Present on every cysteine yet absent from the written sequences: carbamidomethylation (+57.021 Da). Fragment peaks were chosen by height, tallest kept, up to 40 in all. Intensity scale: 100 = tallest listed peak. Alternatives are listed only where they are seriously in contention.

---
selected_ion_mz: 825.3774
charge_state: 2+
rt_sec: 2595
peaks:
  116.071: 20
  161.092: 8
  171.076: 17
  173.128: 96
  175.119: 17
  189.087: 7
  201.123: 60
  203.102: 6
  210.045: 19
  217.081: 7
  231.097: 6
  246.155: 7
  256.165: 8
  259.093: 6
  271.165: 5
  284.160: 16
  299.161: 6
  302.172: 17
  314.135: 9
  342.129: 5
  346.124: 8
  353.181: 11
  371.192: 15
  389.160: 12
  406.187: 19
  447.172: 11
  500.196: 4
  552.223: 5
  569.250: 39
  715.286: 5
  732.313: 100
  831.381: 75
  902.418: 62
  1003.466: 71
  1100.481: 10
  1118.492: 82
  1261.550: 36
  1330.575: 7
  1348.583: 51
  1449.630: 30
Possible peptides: not identified
Observed mass: 1648.740 Da

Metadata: The sample material stems from Homo sapiens. Peptides were generated by digestion with trypsin. Precursors were fragmented using HCD; instrument: Q Exactive HF.